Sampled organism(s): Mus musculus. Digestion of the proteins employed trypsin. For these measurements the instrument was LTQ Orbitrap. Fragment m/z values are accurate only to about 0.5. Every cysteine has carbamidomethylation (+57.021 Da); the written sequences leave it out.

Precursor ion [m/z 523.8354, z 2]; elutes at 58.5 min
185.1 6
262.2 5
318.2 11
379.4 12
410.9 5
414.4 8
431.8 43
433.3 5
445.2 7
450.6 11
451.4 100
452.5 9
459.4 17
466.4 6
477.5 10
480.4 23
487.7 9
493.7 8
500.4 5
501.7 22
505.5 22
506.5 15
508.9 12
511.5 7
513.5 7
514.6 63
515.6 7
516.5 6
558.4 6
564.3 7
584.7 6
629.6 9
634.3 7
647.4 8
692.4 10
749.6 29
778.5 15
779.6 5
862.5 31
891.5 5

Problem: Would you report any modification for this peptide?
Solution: Yes: a heavy SILAC label on K10.

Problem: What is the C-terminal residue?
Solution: Lysine (K).

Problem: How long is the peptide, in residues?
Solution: A total of 10 residues.

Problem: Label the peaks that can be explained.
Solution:
185.1 → b2
431.8 → y8^2+
433.3 → y4-H2O
451.4 → y4
452.5 → y4 13C
514.6 → parent-H2O^2+
564.3 → y5
692.4 → y6
862.5 → y8

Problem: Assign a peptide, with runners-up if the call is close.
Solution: LALGQINIAK[+6.0201]
P(correct): 0.99

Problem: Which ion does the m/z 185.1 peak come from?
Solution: The annotation at m/z 185.1 is b2, which stands for the first 2 residues (LA), charge 1+.

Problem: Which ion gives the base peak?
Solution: m/z 451.4 is labelled y4, which refers to the last 4 residues (NIAK), charge 1+.

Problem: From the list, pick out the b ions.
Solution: b2.

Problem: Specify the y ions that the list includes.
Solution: y4, y5, y6 and y8.